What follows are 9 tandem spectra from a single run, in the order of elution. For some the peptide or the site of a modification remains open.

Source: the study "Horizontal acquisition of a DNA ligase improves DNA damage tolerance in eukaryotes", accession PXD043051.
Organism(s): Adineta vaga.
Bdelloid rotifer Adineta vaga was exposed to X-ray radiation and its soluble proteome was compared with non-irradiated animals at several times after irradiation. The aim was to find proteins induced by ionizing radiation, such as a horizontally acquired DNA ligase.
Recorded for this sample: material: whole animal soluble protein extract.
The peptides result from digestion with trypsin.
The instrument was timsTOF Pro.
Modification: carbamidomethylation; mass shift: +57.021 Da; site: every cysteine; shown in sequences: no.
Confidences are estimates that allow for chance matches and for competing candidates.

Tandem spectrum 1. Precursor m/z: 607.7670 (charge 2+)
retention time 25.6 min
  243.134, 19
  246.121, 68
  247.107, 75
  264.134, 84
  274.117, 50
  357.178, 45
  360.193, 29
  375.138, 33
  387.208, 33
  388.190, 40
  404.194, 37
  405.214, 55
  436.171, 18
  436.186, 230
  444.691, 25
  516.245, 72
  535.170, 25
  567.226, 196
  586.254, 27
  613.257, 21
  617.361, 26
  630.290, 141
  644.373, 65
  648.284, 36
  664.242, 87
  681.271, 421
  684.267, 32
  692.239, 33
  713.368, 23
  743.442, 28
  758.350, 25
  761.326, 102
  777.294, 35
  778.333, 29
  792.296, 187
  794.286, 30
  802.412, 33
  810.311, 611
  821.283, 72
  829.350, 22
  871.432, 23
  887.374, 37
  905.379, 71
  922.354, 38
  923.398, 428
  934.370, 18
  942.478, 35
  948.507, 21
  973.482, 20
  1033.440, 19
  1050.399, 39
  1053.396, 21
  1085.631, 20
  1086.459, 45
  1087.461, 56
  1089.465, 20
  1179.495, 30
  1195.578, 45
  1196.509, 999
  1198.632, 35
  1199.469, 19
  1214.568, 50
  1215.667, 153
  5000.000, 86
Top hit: QYLENMCEK
Chance of being right: 99%
Molecular formula: C50H79N13O18S2 | Precursor error: +7.2 ppm | Bonds covered: 6 of 8 | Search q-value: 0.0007
Peaks accounted for:
  243.134, 19 int LE
  246.121, 68 unassigned
  247.107, 75 unassigned
  264.134, 84 a2
  274.117, 50 b2-H2O
  357.178, 45 int LEN
  360.193, 29 unassigned
  375.138, 33 unassigned
  387.208, 33 unassigned
  388.190, 40 b3-NH3
  404.194, 37 unassigned
  405.214, 55 b3
  436.171, 18 unassigned
  436.186, 230 y3
  444.691, 25 unassigned
  516.245, 72 b4-H2O
  535.170, 25 unassigned
  567.226, 196 y4
  586.254, 27 unassigned
  613.257, 21 unassigned
  617.361, 26 unassigned
  630.290, 141 b5-H2O
  644.373, 65 unassigned
  648.284, 36 unassigned
  664.242, 87 y5-NH3
  681.271, 421 y5
  684.267, 32 unassigned
  692.239, 33 unassigned
  713.368, 23 unassigned
  743.442, 28 unassigned
  758.350, 25 unassigned
  761.326, 102 b6-H2O
  777.294, 35 unassigned
  778.333, 29 unassigned
  792.296, 187 y6-H2O
  794.286, 30 unassigned
  802.412, 33 unassigned
  810.311, 611 y6
  821.283, 72 unassigned
  829.350, 22 unassigned
  871.432, 23 unassigned
  887.374, 37 unassigned
  905.379, 71 y7-H2O
  922.354, 38 unassigned
  923.398, 428 y7
  934.370, 18 unassigned
  942.478, 35 unassigned
  948.507, 21 unassigned
  973.482, 20 unassigned
  1033.440, 19 unassigned
  1050.399, 39 b8-H2O
  1053.396, 21 unassigned
  1085.631, 20 unassigned
  1086.459, 45 y8
  1087.461, 56 y8 M+1
  1089.465, 20 unassigned
  1179.495, 30 unassigned
  1195.578, 45 unassigned
  1196.509, 999 unassigned
  1198.632, 35 unassigned
  1199.469, 19 unassigned
  1214.568, 50 unassigned
  1215.667, 153 unassigned
  5000.000, 86 unassigned

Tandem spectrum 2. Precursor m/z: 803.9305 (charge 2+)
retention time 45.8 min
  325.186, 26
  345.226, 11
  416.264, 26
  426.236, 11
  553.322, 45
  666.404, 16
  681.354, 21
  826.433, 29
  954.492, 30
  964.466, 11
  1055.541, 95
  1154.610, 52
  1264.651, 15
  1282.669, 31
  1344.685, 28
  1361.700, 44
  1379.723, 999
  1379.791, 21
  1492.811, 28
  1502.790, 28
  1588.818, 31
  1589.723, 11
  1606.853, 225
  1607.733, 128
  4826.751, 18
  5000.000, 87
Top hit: NIPQVTQCIHALGR
Chance of being right: 99%
Molecular formula: C68H115N23O20S | Precursor error: +3.4 ppm | Bonds covered: 11 of 13 | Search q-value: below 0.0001
Peaks accounted for:
  325.186, 26 b3
  345.226, 11 y3
  416.264, 26 y4
  426.236, 11 int PQVT
  553.322, 45 y5
  666.404, 16 y6
  681.354, 21 y12-H2O++
  826.433, 29 y7
  954.492, 30 y8
  964.466, 11 unassigned
  1055.541, 95 y9
  1154.610, 52 y10
  1264.651, 15 y11-H2O
  1282.669, 31 y11
  1344.685, 28 unassigned
  1361.700, 44 y12-H2O
  1379.723, 999 y12
  1379.791, 21 unassigned
  1492.811, 28 y13
  1502.790, 28 unassigned
  1588.818, 31 unassigned
  1589.723, 11 unassigned
  1606.853, 225 parent
  1607.733, 128 unassigned
  4826.751, 18 unassigned
  5000.000, 87 unassigned

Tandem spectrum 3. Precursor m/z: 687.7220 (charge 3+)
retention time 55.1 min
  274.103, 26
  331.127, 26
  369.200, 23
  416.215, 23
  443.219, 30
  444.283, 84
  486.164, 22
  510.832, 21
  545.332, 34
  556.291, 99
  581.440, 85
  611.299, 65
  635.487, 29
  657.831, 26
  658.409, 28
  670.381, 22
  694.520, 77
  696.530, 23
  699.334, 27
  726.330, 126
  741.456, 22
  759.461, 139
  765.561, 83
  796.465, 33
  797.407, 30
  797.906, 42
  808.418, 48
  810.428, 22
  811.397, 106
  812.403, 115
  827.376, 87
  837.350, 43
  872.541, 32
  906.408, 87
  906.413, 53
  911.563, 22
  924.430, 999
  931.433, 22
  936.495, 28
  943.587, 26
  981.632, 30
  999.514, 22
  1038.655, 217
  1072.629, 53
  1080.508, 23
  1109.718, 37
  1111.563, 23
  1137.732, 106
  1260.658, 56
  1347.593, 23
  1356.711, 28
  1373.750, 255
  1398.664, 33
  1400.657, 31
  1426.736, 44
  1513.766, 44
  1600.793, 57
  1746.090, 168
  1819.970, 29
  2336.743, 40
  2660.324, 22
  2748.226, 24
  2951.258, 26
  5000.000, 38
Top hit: KLLILLATDGVPTDNQGHR
Chance of being right: 99%
Molecular formula: C90H153N27O28 | Precursor error: +3.1 ppm | Bonds covered: 12 of 18 | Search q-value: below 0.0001
Peaks accounted for:
  274.103, 26 int TDG
  331.127, 26 int TDN
  369.200, 23 y3
  416.215, 23 unassigned
  443.219, 30 unassigned
  444.283, 84 unassigned
  486.164, 22 unassigned
  510.832, 21 b10-H2O++
  545.332, 34 unassigned
  556.291, 99 unassigned
  581.440, 85 b5
  611.299, 65 y5
  635.487, 29 unassigned
  657.831, 26 unassigned
  658.409, 28 unassigned
  670.381, 22 unassigned
  694.520, 77 b6
  696.530, 23 unassigned
  699.334, 27 unassigned
  726.330, 126 y6
  741.456, 22 unassigned
  759.461, 139 unassigned
  765.561, 83 b7
  796.465, 33 unassigned
  797.407, 30 y15++
  797.906, 42 y15++ M+1
  808.418, 48 unassigned
  810.428, 22 unassigned
  811.397, 106 unassigned
  812.403, 115 unassigned
  827.376, 87 y7
  837.350, 43 unassigned
  872.541, 32 unassigned
  906.408, 87 unassigned
  906.413, 53 y8-H2O
  911.563, 22 unassigned
  924.430, 999 y8
  931.433, 22 unassigned
  936.495, 28 unassigned
  943.587, 26 unassigned
  981.632, 30 b9
  999.514, 22 unassigned
  1038.655, 217 b10
  1072.629, 53 unassigned
  1080.508, 23 y10
  1109.718, 37 unassigned
  1111.563, 23 unassigned
  1137.732, 106 b11
  1260.658, 56 unassigned
  1347.593, 23 unassigned
  1356.711, 28 unassigned
  1373.750, 255 unassigned
  1398.664, 33 unassigned
  1400.657, 31 unassigned
  1426.736, 44 unassigned
  1513.766, 44 unassigned
  1600.793, 57 unassigned
  1746.090, 168 unassigned
  1819.970, 29 y17
  2336.743, 40 unassigned
  2660.324, 22 unassigned
  2748.226, 24 unassigned
  2951.258, 26 unassigned
  5000.000, 38 unassigned
Looks chimeric with: NGMEALTITPISK/2 at m/z 687.87, with 444.283 (y4), 545.332 (y5), 759.461 (y7), 872.541 (y8), 943.587 (y9), 1072.629 (y10)

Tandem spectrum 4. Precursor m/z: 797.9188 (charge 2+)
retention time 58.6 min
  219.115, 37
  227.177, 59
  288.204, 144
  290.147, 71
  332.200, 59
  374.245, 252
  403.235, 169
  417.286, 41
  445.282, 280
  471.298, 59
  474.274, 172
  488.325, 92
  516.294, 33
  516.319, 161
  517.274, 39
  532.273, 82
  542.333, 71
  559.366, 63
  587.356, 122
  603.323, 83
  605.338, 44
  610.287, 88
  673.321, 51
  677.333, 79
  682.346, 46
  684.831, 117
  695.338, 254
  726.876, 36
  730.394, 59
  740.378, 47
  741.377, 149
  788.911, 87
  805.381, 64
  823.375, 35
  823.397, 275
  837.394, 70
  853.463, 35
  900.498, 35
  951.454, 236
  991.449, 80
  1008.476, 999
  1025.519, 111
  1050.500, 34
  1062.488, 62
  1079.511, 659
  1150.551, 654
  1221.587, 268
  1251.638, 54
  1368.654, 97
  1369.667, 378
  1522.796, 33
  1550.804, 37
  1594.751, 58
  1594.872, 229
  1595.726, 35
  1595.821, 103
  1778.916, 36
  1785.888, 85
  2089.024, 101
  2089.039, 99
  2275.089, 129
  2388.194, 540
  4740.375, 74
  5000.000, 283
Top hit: LIFAAAGQRFEDTR
Chance of being right: 50%
Alternatives: LLFAAAGQRFEDTR (50%)
Peaks accounted for (first sequence):
  219.115, 37 unassigned
  227.177, 59 b2
  288.204, 144 unassigned
  290.147, 71 int FAA
  332.200, 59 unassigned
  374.245, 252 b3
  403.235, 169 unassigned
  417.286, 41 a4
  445.282, 280 b4
  471.298, 59 unassigned
  474.274, 172 unassigned
  488.325, 92 unassigned
  516.294, 33 unassigned
  516.319, 161 b5
  517.274, 39 unassigned
  532.273, 82 unassigned
  542.333, 71 unassigned
  559.366, 63 unassigned
  587.356, 122 b6
  603.323, 83 unassigned
  605.338, 44 unassigned
  610.287, 88 unassigned
  673.321, 51 unassigned
  677.333, 79 unassigned
  682.346, 46 unassigned
  684.831, 117 y12++
  695.338, 254 unassigned
  726.876, 36 unassigned
  730.394, 59 unassigned
  740.378, 47 unassigned
  741.377, 149 y13++
  788.911, 87 parent-H2O++
  805.381, 64 y6-H2O
  823.375, 35 unassigned
  823.397, 275 y6
  837.394, 70 unassigned
  853.463, 35 unassigned
  900.498, 35 unassigned
  951.454, 236 y7
  991.449, 80 y8-NH3
  1008.476, 999 y8
  1025.519, 111 unassigned
  1050.500, 34 unassigned
  1062.488, 62 y9-NH3
  1079.511, 659 y9
  1150.551, 654 y10
  1221.587, 268 y11
  1251.638, 54 unassigned
  1368.654, 97 y12
  1369.667, 378 unassigned
  1522.796, 33 unassigned
  1550.804, 37 unassigned
  1594.751, 58 unassigned
  1594.872, 229 unassigned
  1595.726, 35 unassigned
  1595.821, 103 unassigned
  1778.916, 36 unassigned
  1785.888, 85 unassigned
  2089.024, 101 unassigned
  2089.039, 99 unassigned
  2275.089, 129 unassigned
  2388.194, 540 unassigned
  4740.375, 74 unassigned
  5000.000, 283 unassigned

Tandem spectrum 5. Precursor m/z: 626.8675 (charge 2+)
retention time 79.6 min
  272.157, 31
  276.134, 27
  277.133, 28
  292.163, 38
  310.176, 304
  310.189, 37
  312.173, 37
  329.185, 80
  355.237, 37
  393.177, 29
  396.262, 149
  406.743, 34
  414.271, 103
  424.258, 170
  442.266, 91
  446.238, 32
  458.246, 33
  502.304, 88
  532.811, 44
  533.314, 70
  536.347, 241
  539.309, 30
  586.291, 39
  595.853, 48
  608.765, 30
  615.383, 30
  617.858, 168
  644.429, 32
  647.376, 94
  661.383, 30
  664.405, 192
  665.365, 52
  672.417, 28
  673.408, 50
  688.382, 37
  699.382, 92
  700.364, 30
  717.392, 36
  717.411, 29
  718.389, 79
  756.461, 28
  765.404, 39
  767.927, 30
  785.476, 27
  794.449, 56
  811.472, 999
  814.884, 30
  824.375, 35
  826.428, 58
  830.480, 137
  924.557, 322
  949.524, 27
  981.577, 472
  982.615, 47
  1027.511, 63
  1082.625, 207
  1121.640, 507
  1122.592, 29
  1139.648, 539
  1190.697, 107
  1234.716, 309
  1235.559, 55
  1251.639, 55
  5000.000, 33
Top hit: IGTGIFQLLYK
Chance of being right: 99%
Molecular formula: C61H97N13O15 | Precursor error: -1.8 ppm | Bonds covered: 9 of 10 | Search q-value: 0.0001
Peaks accounted for:
  272.157, 31 b3
  276.134, 27 int FQ
  277.133, 28 unassigned
  292.163, 38 unassigned
  310.176, 304 y2
  310.189, 37 unassigned
  312.173, 37 unassigned
  329.185, 80 b4
  355.237, 37 int QLL
  393.177, 29 unassigned
  396.262, 149 unassigned
  406.743, 34 unassigned
  414.271, 103 a5
  424.258, 170 b5-H2O
  442.266, 91 b5
  446.238, 32 int GIFQ
  458.246, 33 unassigned
  502.304, 88 int IFQL
  532.811, 44 y9-H2O++
  533.314, 70 unassigned
  536.347, 241 y4
  539.309, 30 unassigned
  586.291, 39 unassigned
  595.853, 48 unassigned
  608.765, 30 unassigned
  615.383, 30 unassigned
  617.858, 168 parent-H2O++
  644.429, 32 unassigned
  647.376, 94 y5-NH3
  661.383, 30 unassigned
  664.405, 192 y5
  665.365, 52 unassigned
  672.417, 28 unassigned
  673.408, 50 unassigned
  688.382, 37 unassigned
  699.382, 92 b7-H2O
  700.364, 30 b7-NH3
  717.392, 36 b7
  717.411, 29 unassigned
  718.389, 79 unassigned
  756.461, 28 unassigned
  765.404, 39 unassigned
  767.927, 30 unassigned
  785.476, 27 unassigned
  794.449, 56 y6-NH3
  811.472, 999 y6
  814.884, 30 unassigned
  824.375, 35 unassigned
  826.428, 58 unassigned
  830.480, 137 b8
  924.557, 322 y7
  949.524, 27 unassigned
  981.577, 472 y8
  982.615, 47 unassigned
  1027.511, 63 unassigned
  1082.625, 207 y9
  1121.640, 507 y10-H2O
  1122.592, 29 unassigned
  1139.648, 539 y10
  1190.697, 107 unassigned
  1234.716, 309 unassigned
  1235.559, 55 unassigned
  1251.639, 55 unassigned
  5000.000, 33 unassigned

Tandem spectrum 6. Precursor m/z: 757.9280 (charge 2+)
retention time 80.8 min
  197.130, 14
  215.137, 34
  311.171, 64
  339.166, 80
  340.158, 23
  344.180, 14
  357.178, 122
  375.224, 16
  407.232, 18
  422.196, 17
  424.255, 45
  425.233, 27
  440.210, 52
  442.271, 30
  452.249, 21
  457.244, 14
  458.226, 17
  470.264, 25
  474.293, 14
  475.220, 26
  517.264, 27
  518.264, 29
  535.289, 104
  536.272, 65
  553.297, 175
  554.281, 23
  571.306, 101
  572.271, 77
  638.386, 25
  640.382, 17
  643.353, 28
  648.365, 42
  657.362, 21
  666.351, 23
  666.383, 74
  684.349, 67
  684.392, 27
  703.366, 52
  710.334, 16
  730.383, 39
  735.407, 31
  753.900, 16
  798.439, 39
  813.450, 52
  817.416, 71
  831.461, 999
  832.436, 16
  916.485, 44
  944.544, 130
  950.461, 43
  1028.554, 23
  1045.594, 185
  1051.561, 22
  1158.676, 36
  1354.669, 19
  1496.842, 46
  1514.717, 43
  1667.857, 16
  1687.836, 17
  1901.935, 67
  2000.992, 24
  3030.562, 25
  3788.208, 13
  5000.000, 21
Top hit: ELNLTIPPYVDLK
Chance of being right: 99%
Molecular formula: C71H115N15O21 | Precursor error: +1.5 ppm | Bonds covered: 6 of 12 | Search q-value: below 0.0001
Peaks accounted for:
  197.130, 14 unassigned
  215.137, 34 a2
  311.171, 64 unassigned
  339.166, 80 b3-H2O
  340.158, 23 unassigned
  344.180, 14 unassigned
  357.178, 122 b3
  375.224, 16 y3
  407.232, 18 y7-H2O++
  422.196, 17 unassigned
  424.255, 45 unassigned
  425.233, 27 unassigned
  440.210, 52 unassigned
  442.271, 30 unassigned
  452.249, 21 b4-H2O
  457.244, 14 int PPYV
  458.226, 17 unassigned
  470.264, 25 b4
  474.293, 14 y4
  475.220, 26 int PYVD
  517.264, 27 unassigned
  518.264, 29 unassigned
  535.289, 104 unassigned
  536.272, 65 unassigned
  553.297, 175 b5-H2O
  554.281, 23 b5-NH3
  571.306, 101 b5
  572.271, 77 int PPYVD
  638.386, 25 unassigned
  640.382, 17 unassigned
  643.353, 28 unassigned
  648.365, 42 unassigned
  657.362, 21 unassigned
  666.351, 23 unassigned
  666.383, 74 b6-H2O
  684.349, 67 unassigned
  684.392, 27 b6
  703.366, 52 unassigned
  710.334, 16 unassigned
  730.383, 39 unassigned
  735.407, 31 unassigned
  753.900, 16 unassigned
  798.439, 39 unassigned
  813.450, 52 y7-H2O
  817.416, 71 unassigned
  831.461, 999 y7
  832.436, 16 unassigned
  916.485, 44 unassigned
  944.544, 130 y8
  950.461, 43 unassigned
  1028.554, 23 unassigned
  1045.594, 185 y9
  1051.561, 22 unassigned
  1158.676, 36 y10
  1354.669, 19 unassigned
  1496.842, 46 unassigned
  1514.717, 43 unassigned
  1667.857, 16 unassigned
  1687.836, 17 unassigned
  1901.935, 67 unassigned
  2000.992, 24 unassigned
  3030.562, 25 unassigned
  3788.208, 13 unassigned
  5000.000, 21 unassigned

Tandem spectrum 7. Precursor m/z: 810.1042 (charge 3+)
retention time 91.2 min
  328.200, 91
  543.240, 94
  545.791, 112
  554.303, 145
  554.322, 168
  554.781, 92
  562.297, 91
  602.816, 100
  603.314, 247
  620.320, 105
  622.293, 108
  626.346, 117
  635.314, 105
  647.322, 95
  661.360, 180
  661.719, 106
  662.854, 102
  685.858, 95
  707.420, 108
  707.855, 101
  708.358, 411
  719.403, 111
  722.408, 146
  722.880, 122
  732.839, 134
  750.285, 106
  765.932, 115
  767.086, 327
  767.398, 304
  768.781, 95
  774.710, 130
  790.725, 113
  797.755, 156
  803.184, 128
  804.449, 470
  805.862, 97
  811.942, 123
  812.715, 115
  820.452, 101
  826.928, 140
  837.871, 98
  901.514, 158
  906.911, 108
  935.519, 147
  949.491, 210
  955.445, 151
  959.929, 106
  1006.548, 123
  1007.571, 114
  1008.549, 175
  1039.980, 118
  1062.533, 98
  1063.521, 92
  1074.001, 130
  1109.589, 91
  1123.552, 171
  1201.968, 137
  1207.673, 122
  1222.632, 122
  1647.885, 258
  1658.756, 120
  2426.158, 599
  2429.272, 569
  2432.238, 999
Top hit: ILDHLDIDTSVVTANVGLYLEK
Chance of being right: 90%
Molecular formula: C109H178N26O36 | Precursor error: +0.4 ppm | Bonds covered: 7 of 21 | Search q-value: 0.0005
Peaks accounted for:
  328.200, 91 unassigned
  543.240, 94 unassigned
  545.791, 112 y10-NH3++
  554.303, 145 y10++
  554.322, 168 unassigned
  554.781, 92 unassigned
  562.297, 91 unassigned
  602.816, 100 b11-H2O++
  603.314, 247 unassigned
  620.320, 105 unassigned
  622.293, 108 unassigned
  626.346, 117 unassigned
  635.314, 105 unassigned
  647.322, 95 unassigned
  661.360, 180 b12++
  661.719, 106 unassigned
  662.854, 102 unassigned
  685.858, 95 unassigned
  707.420, 108 unassigned
  707.855, 101 unassigned
  708.358, 411 unassigned
  719.403, 111 unassigned
  722.408, 146 y6
  722.880, 122 unassigned
  732.839, 134 unassigned
  750.285, 106 unassigned
  765.932, 115 unassigned
  767.086, 327 unassigned
  767.398, 304 unassigned
  768.781, 95 unassigned
  774.710, 130 unassigned
  790.725, 113 unassigned
  797.755, 156 unassigned
  803.184, 128 unassigned
  804.449, 470 y7-NH3
  805.862, 97 unassigned
  811.942, 123 unassigned
  812.715, 115 unassigned
  820.452, 101 b7
  826.928, 140 unassigned
  837.871, 98 unassigned
  901.514, 158 unassigned
  906.911, 108 unassigned
  935.519, 147 y8
  949.491, 210 unassigned
  955.445, 151 unassigned
  959.929, 106 unassigned
  1006.548, 123 y9
  1007.571, 114 unassigned
  1008.549, 175 unassigned
  1039.980, 118 unassigned
  1062.533, 98 unassigned
  1063.521, 92 unassigned
  1074.001, 130 unassigned
  1109.589, 91 unassigned
  1123.552, 171 b10
  1201.968, 137 unassigned
  1207.673, 122 unassigned
  1222.632, 122 b11
  1647.885, 258 unassigned
  1658.756, 120 unassigned
  2426.158, 599 unassigned
  2429.272, 569 unassigned
  2432.238, 999 unassigned

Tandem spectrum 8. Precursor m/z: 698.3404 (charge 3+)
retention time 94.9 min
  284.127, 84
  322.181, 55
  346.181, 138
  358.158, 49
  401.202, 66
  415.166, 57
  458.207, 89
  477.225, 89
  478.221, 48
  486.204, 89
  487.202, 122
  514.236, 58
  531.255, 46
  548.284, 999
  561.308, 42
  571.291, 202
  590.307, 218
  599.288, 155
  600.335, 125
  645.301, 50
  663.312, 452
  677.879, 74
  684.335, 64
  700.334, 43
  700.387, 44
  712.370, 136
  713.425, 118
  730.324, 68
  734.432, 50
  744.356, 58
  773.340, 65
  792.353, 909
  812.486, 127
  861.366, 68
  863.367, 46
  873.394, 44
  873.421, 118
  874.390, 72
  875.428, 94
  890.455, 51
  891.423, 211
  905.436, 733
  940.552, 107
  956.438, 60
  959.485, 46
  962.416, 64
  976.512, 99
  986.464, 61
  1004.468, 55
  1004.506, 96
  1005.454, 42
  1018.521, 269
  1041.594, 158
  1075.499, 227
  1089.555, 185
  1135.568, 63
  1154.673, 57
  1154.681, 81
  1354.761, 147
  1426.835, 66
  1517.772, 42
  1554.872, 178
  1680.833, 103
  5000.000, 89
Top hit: TLMMLPADMALIEDPEFR
Chance of being right: 99%
Molecular formula: C92H149N21O28S3 | Precursor error: -2.4 ppm | Bonds covered: 10 of 17 | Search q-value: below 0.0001
Peaks accounted for:
  284.127, 84 int PAD
  322.181, 55 unassigned
  346.181, 138 b3
  358.158, 49 unassigned
  401.202, 66 unassigned
  415.166, 57 int PADM
  458.207, 89 unassigned
  477.225, 89 b4
  478.221, 48 unassigned
  486.204, 89 int PADMA
  487.202, 122 unassigned
  514.236, 58 unassigned
  531.255, 46 y4-NH3
  548.284, 999 y4
  561.308, 42 unassigned
  571.291, 202 unassigned
  590.307, 218 b5
  599.288, 155 int PADMAL
  600.335, 125 unassigned
  645.301, 50 y5-H2O
  663.312, 452 y5
  677.879, 74 unassigned
  684.335, 64 unassigned
  700.334, 43 unassigned
  700.387, 44 unassigned
  712.370, 136 unassigned
  713.425, 118 unassigned
  730.324, 68 unassigned
  734.432, 50 unassigned
  744.356, 58 unassigned
  773.340, 65 unassigned
  792.353, 909 y6
  812.486, 127 unassigned
  861.366, 68 unassigned
  863.367, 46 unassigned
  873.394, 44 unassigned
  873.421, 118 b8
  874.390, 72 unassigned
  875.428, 94 unassigned
  890.455, 51 unassigned
  891.423, 211 unassigned
  905.436, 733 y7
  940.552, 107 unassigned
  956.438, 60 unassigned
  959.485, 46 unassigned
  962.416, 64 unassigned
  976.512, 99 unassigned
  986.464, 61 unassigned
  1004.468, 55 b9
  1004.506, 96 unassigned
  1005.454, 42 unassigned
  1018.521, 269 y8
  1041.594, 158 unassigned
  1075.499, 227 b10
  1089.555, 185 y9
  1135.568, 63 unassigned
  1154.673, 57 unassigned
  1154.681, 81 unassigned
  1354.761, 147 unassigned
  1426.835, 66 unassigned
  1517.772, 42 unassigned
  1554.872, 178 unassigned
  1680.833, 103 unassigned
  5000.000, 89 unassigned

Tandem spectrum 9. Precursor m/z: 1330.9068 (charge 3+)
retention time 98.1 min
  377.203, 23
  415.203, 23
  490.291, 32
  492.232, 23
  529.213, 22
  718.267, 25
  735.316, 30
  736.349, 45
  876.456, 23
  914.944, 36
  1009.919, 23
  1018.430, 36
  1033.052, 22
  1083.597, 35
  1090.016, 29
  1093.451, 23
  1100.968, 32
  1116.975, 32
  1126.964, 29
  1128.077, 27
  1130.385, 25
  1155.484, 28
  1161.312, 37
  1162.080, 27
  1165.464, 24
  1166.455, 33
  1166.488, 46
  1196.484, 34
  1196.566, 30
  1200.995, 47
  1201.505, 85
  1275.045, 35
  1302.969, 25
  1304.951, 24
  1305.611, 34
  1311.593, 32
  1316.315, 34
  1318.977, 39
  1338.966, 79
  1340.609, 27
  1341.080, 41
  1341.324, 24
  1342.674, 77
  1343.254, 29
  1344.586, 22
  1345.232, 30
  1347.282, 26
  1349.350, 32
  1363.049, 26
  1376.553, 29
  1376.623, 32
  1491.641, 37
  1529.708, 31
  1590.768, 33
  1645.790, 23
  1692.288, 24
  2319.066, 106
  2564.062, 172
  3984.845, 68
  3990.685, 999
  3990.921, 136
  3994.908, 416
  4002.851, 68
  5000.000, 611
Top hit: NEGIDMTHNPEFTICEFYMAYADYNDLMDLTEK
Chance of being right: 90%
Molecular formula: C174H252N40O60S4 | Precursor error: +5.1 ppm | Bonds covered: 8 of 32 | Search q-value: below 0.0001
Peaks accounted for:
  377.203, 23 y3
  415.203, 23 unassigned
  490.291, 32 y4
  492.232, 23 unassigned
  529.213, 22 unassigned
  718.267, 25 unassigned
  735.316, 30 b13-NH3++
  736.349, 45 y6
  876.456, 23 unassigned
  914.944, 36 unassigned
  1009.919, 23 b17-NH3++
  1018.430, 36 b17++
  1033.052, 22 unassigned
  1083.597, 35 unassigned
  1090.016, 29 unassigned
  1093.451, 23 unassigned
  1100.968, 32 unassigned
  1116.975, 32 unassigned
  1126.964, 29 unassigned
  1128.077, 27 unassigned
  1130.385, 25 unassigned
  1155.484, 28 unassigned
  1161.312, 37 unassigned
  1162.080, 27 unassigned
  1165.464, 24 b19++
  1166.455, 33 unassigned
  1166.488, 46 unassigned
  1196.484, 34 y19++
  1196.566, 30 unassigned
  1200.995, 47 b20++
  1201.505, 85 b20++ M+1
  1275.045, 35 unassigned
  1302.969, 25 unassigned
  1304.951, 24 unassigned
  1305.611, 34 unassigned
  1311.593, 32 unassigned
  1316.315, 34 unassigned
  1318.977, 39 unassigned
  1338.966, 79 unassigned
  1340.609, 27 unassigned
  1341.080, 41 unassigned
  1341.324, 24 unassigned
  1342.674, 77 unassigned
  1343.254, 29 unassigned
  1344.586, 22 unassigned
  1345.232, 30 unassigned
  1347.282, 26 unassigned
  1349.350, 32 unassigned
  1363.049, 26 unassigned
  1376.553, 29 unassigned
  1376.623, 32 unassigned
  1491.641, 37 unassigned
  1529.708, 31 unassigned
  1590.768, 33 unassigned
  1645.790, 23 unassigned
  1692.288, 24 unassigned
  2319.066, 106 unassigned
  2564.062, 172 b21
  3984.845, 68 unassigned
  3990.685, 999 parent
  3990.921, 136 unassigned
  3994.908, 416 unassigned
  4002.851, 68 unassigned
  5000.000, 611 unassigned